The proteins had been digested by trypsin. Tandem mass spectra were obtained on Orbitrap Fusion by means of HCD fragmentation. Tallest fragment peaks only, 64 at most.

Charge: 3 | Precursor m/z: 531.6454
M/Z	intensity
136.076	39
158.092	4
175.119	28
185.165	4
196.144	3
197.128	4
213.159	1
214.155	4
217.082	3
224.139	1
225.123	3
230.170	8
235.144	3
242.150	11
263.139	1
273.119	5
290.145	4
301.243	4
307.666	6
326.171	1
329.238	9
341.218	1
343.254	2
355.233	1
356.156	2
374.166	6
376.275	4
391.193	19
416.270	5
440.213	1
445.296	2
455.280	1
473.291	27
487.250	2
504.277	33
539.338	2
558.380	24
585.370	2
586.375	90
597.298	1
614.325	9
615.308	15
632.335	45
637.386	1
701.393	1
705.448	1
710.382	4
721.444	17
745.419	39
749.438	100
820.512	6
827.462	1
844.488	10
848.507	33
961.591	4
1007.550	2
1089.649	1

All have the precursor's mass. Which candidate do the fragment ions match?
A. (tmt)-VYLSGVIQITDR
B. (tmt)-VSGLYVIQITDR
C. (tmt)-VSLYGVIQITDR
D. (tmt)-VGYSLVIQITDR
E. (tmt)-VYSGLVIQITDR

Answer B: (tmt)-VSGLYVIQITDR.

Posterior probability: 99%
Identified fragments: 175.119: y_1; 290.145: y_2; 391.193: y_3; 504.277: y_4; 632.335: y_5; 745.419: y_6; 844.488: y_7; 1007.550: y_8; 329.238: b_1; 416.270: b_2; 473.291: b_3; 586.375: b_4; 749.438: b_5; 848.507: b_6; 961.591: b_7; 1089.649: b_8; 158.092: y_1-NH3; 273.119: y_2-NH3; 374.166: y_3-NH3; 487.250: y_4-NH3; 614.325: y_5-H2O; 615.308: y_5-NH3; 307.666: y_5-H2O²⁺; 827.462: y_7-NH3; 455.280: b_3-H2O; 301.243: a_1; 445.296: a_3; 558.380: a_4; 721.444: a_5; 820.512: a_6; 185.165: int. VI-CO; 213.159: int. VI; 214.155: int. IQ-CO; 217.082: int. TD; 235.144: int. YV-CO; 242.150: int. IQ; 263.139: int. YV; 341.218: int. VIQ; 355.233: int. IQI; 136.076: imm Y; 230.170: intact tag